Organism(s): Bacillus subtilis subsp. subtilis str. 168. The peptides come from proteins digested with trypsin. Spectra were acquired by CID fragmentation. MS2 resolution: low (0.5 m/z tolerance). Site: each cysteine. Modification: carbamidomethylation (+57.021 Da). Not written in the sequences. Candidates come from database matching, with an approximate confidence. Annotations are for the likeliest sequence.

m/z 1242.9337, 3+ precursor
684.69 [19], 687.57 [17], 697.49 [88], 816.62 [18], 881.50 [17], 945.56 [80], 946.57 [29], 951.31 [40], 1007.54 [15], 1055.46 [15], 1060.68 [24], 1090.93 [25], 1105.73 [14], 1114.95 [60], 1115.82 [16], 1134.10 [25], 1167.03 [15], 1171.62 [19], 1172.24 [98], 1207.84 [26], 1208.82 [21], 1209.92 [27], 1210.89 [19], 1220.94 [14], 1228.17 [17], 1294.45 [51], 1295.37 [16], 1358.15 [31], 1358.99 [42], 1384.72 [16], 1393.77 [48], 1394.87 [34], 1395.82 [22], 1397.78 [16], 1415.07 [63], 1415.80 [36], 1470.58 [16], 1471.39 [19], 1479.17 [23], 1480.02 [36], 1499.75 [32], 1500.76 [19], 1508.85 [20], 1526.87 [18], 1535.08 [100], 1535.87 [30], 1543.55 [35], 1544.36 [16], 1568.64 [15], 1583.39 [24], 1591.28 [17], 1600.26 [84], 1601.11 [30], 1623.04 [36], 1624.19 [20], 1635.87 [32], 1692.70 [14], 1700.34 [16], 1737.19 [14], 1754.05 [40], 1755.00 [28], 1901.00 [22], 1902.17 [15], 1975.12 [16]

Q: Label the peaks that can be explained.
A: 687.57 [y_6], 816.62 [y_7 +E], 945.56 [y_8 +E], 1060.68 [y_9 +D], 1207.84 [y_10 +F], 1393.77 [y_12 +GE], 697.49 [y_12 2+], 1508.85 [y_13 +D], 1623.04 [y_14 +N], 1754.05 [y_15 +M], 1901.00 [y_16 +F], 951.31 [y_16 2+], 1007.54 [y_17 2+ +L], 1114.95 [y_19 2+ +TL], 1172.24 [y_20 2+ +D], 1294.45 [y_22 2+ +DE], 1358.15 [y_23 2+ +K], 1415.07 [y_24 2+ +L], 1479.17 [y_25 2+ +E], 1543.55 [y_26 2+ +Q], 1600.26 [y_27 2+ +I], 1090.93 [y_28 3+ +A], 1384.72 [b_12], 1499.75 [b_13 +D], 1105.73 [y_19-H2O 2+], 1470.58 [y_25-H2O 2+], 881.50 [b_8-H2O], 946.57 [y_8 iso1], 1208.82 [y_10 iso1], 1394.87 [y_12 iso1], 1500.76 [b_13 iso1], 1624.19 [y_14 iso1], 1755.00 [y_15 iso1], 1902.17 [y_16 iso1]

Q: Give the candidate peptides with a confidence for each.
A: TINEAIQELKDEDTLLFMNDGEFDEETARLVK (99%)

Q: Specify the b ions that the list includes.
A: b12 and b13.

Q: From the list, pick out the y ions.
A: y6, y7, y8, y9, y10, y12, y13, y14, y15, y16, y17, y19, y20, y22, y23, y24, y25, y26, y27 and y28.